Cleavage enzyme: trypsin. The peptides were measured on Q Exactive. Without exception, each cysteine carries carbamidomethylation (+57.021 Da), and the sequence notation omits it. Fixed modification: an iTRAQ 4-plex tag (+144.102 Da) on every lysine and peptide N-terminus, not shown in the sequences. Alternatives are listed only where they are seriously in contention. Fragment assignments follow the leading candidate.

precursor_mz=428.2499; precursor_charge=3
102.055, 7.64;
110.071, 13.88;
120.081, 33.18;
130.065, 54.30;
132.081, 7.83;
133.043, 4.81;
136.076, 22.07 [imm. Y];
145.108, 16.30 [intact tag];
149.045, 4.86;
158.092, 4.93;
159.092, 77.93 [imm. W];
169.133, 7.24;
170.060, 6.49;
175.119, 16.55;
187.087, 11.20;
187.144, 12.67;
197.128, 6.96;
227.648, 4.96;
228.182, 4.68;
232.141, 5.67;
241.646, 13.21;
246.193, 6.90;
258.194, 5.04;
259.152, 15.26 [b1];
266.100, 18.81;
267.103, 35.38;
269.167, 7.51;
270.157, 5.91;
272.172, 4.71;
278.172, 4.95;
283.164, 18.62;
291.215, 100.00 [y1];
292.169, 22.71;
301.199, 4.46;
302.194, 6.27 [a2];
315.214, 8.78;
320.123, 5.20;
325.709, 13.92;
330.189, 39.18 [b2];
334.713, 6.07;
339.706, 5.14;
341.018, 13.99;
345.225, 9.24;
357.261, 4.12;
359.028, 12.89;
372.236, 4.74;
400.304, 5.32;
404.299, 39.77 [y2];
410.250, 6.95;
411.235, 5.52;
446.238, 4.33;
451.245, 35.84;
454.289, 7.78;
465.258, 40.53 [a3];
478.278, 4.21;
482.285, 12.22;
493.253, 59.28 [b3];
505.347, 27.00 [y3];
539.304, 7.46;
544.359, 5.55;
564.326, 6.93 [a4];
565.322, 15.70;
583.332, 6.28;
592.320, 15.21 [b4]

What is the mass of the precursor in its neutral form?
With 1.00728 as the proton mass, (m/z − 1.00728) × 3 = 1281.728 Da.

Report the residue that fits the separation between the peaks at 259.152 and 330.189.
Observed 71.037, residue mass 71.037, matched to alanine (A).

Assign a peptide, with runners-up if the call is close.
{"NAYVWTLK": "secure, 99%"}